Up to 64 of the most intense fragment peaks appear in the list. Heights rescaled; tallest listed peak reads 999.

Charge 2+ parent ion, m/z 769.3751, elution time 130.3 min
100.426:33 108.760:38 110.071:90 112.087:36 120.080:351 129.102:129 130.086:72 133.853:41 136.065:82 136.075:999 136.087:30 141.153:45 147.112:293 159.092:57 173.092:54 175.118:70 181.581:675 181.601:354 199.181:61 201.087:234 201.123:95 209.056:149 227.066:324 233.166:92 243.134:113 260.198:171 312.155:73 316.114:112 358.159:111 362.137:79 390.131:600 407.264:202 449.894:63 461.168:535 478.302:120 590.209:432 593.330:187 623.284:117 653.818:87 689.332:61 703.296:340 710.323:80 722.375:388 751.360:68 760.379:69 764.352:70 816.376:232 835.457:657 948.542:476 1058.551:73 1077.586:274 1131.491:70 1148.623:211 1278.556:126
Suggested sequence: EN[Ammonia-loss]YAELLEDAFLK (confidence 75%) / anything else (confidence 25%)
Neutral mass: 1536.736 Da
Fragment annotation:
147.112  y1
260.198  y2
407.264  y3
478.302  y4
593.330  y5
722.375  y6
835.457  y7
948.542  y8
1077.586  y9
1148.623  y10
227.066  b2
390.131  b3
461.168  b4
590.209  b5
703.296  b6
816.376  b7
1131.491  b10
1278.556  b11
129.102  y1-H2O
130.086  y1-NH3
209.056  b2-H2O
362.137  a3
173.092  int. AE-CO
201.087  int. AE
243.134  int. EL
316.114  int. EDA
358.159  int. LED
120.080  imm(F)
136.075  imm(Y)

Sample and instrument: Sampled organism(s): Homo sapiens. Sample details: material: sural nerve tissue, fresh frozen; extract: 8 M urea, Bioruptor sonication. The digestion used trypsin. Spectra were acquired by HCD fragmentation; the instrument was Orbitrap Eclipse.